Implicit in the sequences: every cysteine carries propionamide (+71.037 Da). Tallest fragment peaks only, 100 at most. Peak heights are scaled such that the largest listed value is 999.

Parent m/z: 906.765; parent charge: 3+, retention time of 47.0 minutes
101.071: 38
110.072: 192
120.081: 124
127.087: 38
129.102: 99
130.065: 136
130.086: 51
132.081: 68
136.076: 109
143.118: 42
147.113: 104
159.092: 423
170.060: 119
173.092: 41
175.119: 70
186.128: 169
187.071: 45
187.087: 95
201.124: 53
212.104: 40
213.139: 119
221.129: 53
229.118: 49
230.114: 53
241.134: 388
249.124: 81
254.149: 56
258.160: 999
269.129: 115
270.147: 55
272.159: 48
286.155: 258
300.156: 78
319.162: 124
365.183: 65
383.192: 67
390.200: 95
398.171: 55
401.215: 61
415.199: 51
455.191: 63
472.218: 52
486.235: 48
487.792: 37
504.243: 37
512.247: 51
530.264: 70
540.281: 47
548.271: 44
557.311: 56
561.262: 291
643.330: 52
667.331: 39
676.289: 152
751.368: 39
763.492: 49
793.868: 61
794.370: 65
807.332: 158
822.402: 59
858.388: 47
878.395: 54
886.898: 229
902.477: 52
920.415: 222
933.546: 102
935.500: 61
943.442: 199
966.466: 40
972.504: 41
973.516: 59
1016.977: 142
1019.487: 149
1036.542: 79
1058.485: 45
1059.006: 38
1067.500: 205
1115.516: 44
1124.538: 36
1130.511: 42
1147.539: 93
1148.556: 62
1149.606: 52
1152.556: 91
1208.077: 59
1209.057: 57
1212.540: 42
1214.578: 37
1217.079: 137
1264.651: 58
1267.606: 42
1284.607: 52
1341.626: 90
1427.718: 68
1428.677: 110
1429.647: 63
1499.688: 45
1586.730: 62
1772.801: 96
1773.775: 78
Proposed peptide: WVEGLTFLGESASGHQVLMDGNAGDK
Confidence: 99%
PTMs: none; Elemental formula: C118H180N32O40S; Explained intensity: 61%; Cleavages seen: 22 of 25; Order not fixed by the main ion series: W1-V2, A12-S13, G24-D25
Marked peaks: immonium Q = 101.07; immonium H = 110.07; immonium F = 120.08; y_1-H2O+ = 129.10; y_1-NH3+ = 130.09; y_1+ = 147.11; immonium W = 159.09; internal-EG = 187.07; y_4-NH3++ = 187.09; internal-VE-CO = 201.12; internal-TF-CO = 221.13; internal-VE = 229.12; internal-TF = 249.12; a_2+ = 258.16; b_2+ = 286.16; internal-EGL = 300.16; y_3+ = 319.16; y_4+ = 390.20; b_3+ = 415.20; b_4+ = 472.22; y_5-H2O+ = 486.24; y_5+ = 504.24; y_6+ = 561.26; y_7+ = 676.29; y_16++ = 793.87; y_16++ iso1 = 794.37; y_8+ = 807.33; y_17++ = 858.39; y_18++ = 886.90; y_9+ = 920.42; y_19++ = 943.44; y_20++ = 1016.98; y_10+ = 1019.49; y_21-H2O++ = 1058.49; y_21++ = 1067.50; y_11-NH3+ = 1130.51; y_11+ = 1147.54; y_23++ = 1152.56; y_24-H2O++ = 1208.08; y_24++ = 1217.08; y_12+ = 1284.61; y_13+ = 1341.63; y_15+ = 1499.69; y_16+ = 1586.73; y_18+ = 1772.80

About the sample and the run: Digestion enzyme: trypsin. Instrument for these spectra: Q Exactive.